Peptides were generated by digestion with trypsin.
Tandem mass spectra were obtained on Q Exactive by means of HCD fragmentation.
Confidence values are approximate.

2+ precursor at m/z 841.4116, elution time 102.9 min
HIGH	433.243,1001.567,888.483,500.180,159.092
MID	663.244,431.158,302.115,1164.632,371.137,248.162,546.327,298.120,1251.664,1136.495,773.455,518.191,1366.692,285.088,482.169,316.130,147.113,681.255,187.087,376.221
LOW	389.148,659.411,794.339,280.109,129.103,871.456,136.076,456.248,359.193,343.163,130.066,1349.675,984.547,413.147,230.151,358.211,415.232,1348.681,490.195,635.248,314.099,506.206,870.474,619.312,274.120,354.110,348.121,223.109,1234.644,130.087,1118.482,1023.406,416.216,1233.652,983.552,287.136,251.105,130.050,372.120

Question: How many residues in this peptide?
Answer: Peptide length = 14 residues.

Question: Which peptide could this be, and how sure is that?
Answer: (ac)-SWDSYIDNLVAQTK
Match probability: 99%

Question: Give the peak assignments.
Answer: 1001.567 y9 | 888.483 y8 | 500.180 b4-18 | 159.092 imm W | 663.244 b5-18 | 431.158 b3 | 302.115 int. WD | 1164.632 y10 | 371.137 int. WDS-18 | 248.162 y2 | 546.327 y5 | 298.120 b2-18 | 1251.664 y11 | 1136.495 b9 | 773.455 y7 | 518.191 b4 | 1366.692 y12 | 316.130 b2 | 147.113 y1 | 681.255 b5 | 376.221 y3 | 389.148 int. WDS | 659.411 y6 | 794.339 b6 | 129.103 y1-18 | 871.456 y8-17 | 136.076 imm Y | 456.248 int. IDNL | 359.193 y3-17 | 343.163 int. IDN | 1349.675 y12-17 | 984.547 y9-17 | 413.147 b3-18 | 230.151 y2-18 | 358.211 y3-18 | 1348.681 y12-18 | 490.195 a4 | 870.474 y8-18 | 274.120 int. WD-28 | 223.109 int. SY-28 | 1234.644 y11-17 | 130.087 y1-17 | 1118.482 b9-18 | 1023.406 b8 | 1233.652 y11-18 | 983.552 y9-18 | 251.105 int. SY | 130.050 b1

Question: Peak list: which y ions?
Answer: y1, y2, y3, y5, y6, y7, y8, y9, y10, y11 and y12.